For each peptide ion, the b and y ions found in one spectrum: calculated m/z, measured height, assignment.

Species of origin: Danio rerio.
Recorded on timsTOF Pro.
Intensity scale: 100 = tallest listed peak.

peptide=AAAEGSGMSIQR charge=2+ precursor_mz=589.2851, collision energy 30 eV
214.119 7 b3
303.178 28 y2
343.161 22 b4
400.183 9 b5
416.262 22 y3
487.215 8 b6
503.294 76 y4
544.236 9 b7
634.334 31 y5
675.277 6 b8
691.356 65 y6
762.309 11 b9
778.388 48 y7
835.409 100 y8
964.452 28 y9
1035.489 24 y10
1106.526 6 y11

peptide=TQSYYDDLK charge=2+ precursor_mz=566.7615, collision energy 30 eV
230.114 28 b2
260.197 58 y2
317.146 27 b3
375.224 66 y3
480.209 52 b4
490.251 65 y4
653.314 58 y5
758.299 34 b6
816.377 25 y6
873.326 60 b7
903.409 100 y7
1031.468 37 y8

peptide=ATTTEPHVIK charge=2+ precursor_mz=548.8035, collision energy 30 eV
260.197 63 y2
359.265 56 y3
496.324 11 y4
504.230 26 b5
593.377 100 y5
722.420 37 y6
738.342 27 b7
823.467 67 y7
837.410 15 b8
924.515 57 y8
950.494 13 b9
1025.563 13 y9

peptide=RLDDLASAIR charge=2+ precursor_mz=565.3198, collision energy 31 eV
270.192 61 b2
288.203 19 y2
385.219 100 b3
446.272 43 y4
500.246 14 b4
517.309 31 y5
613.330 36 b5
630.393 76 y6
684.367 10 b6
745.420 39 y7
771.400 59 b7
842.437 38 b8
860.447 9 y8
955.521 30 b9
973.531 36 y9

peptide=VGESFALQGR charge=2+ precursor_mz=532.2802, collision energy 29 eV
286.140 11 b3
360.199 48 y3
373.172 26 b4
473.283 52 y4
544.320 76 y5
691.389 29 y6
704.361 40 b7
778.421 100 y7
907.463 44 y8
964.485 41 y9

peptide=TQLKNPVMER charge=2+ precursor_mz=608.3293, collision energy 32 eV
230.114 35 b2
343.198 27 b3
435.202 15 y3
471.293 23 b4
534.270 9 y4
585.336 29 b5
631.323 60 y5
682.388 13 b6
745.366 100 y6
781.457 18 b7
873.461 45 y7
912.497 15 b8
986.545 19 y8
1041.540 9 b9

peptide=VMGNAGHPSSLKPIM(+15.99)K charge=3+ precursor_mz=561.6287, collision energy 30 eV
288.138 15 b3
294.148 26 y2
407.232 9 y3
416.752 21 y7(2+)
460.268 36 y8(2+)
473.218 38 b5
504.285 5 y4
508.794 33 y9(2+)
577.324 14 y10(2+)
605.834 43 y11(2+)
632.380 27 y5
638.827 28 b13(2+)
641.353 39 y12(2+)
667.298 28 b7
695.369 100 b14(2+)
698.374 39 y13(2+)
726.885 49 y14(2+)
745.464 32 y6
764.351 24 b8
768.887 19 b15(2+)
792.405 43 y15(2+)
832.496 34 y7
919.528 28 y8
938.415 6 b10
1016.581 59 y9
1153.640 5 y10

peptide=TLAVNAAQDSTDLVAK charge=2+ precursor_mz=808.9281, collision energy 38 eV
215.139 22 b2
218.150 2 y2
286.176 100 b3
317.218 21 y3
385.245 53 b4
430.302 20 y4
499.287 18 b5
545.329 10 y5
570.325 27 b6
641.362 30 b7
646.377 8 y6
733.409 30 y7
769.420 5 b8
848.436 41 y8
884.447 12 b9
976.495 41 y9
1047.532 27 y10
1118.569 12 y11
1187.554 5 b12
1232.612 17 y12
1331.680 4 y13
1399.706 5 b14
1402.717 8 y14

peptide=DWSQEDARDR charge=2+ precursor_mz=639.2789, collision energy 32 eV
290.146 54 y2
302.114 22 b2
389.146 17 b3
517.204 42 b4
517.284 40 y4
632.311 72 y5
646.247 17 b5
761.274 14 b6
761.354 100 y6
889.412 14 y7
976.444 14 y8
988.412 69 b8
1103.439 37 b9

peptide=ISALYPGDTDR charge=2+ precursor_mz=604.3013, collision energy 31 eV
272.160 24 b3
391.194 86 y3
548.308 43 b5
563.242 78 y5
645.361 100 b6
660.295 98 y6
823.358 57 y7
936.442 18 y8
1007.479 18 y9
1094.511 71 y10

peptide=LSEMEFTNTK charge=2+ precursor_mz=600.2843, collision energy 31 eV
248.160 20 y2
330.166 11 b3
362.203 46 y3
461.206 23 b4
463.251 69 y4
610.320 100 y5
739.362 34 y6
838.365 55 b7
870.403 43 y7
999.445 48 y8
1086.477 17 y9

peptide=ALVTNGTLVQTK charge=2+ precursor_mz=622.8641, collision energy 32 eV
185.128 27 b2
248.160 9 y2
284.197 82 b3
376.219 100 y3
385.245 48 b4
475.287 92 y4
499.287 18 b5
556.309 26 b6
588.372 32 y5
657.357 43 b7
689.419 31 y6
746.441 72 y7
770.441 25 b8
860.484 59 y8
869.509 10 b9
961.531 87 y9
997.568 7 b10
1060.600 32 y10
1098.615 16 b11

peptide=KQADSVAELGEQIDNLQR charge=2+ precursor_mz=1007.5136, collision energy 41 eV
530.257 52 b5
530.305 21 y4
629.325 73 b6
645.331 75 y5
942.489 46 b9
999.511 44 b10
1072.538 94 y9
1185.622 100 y10
1571.802 73 y14

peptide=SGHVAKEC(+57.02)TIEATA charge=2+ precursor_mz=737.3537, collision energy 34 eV
191.103 22 y2
262.140 34 y3
282.120 29 b3
381.188 100 b4
391.182 53 y4
452.225 24 b5
504.266 64 y5
580.320 61 b6
605.314 56 y6
709.363 7 b7
765.345 23 y7
869.393 25 b8
894.387 38 y8
970.441 40 b9
1022.482 52 y9
1083.525 74 b10
1093.519 8 y10
1192.588 7 y11
1212.568 29 b11
1283.605 27 b12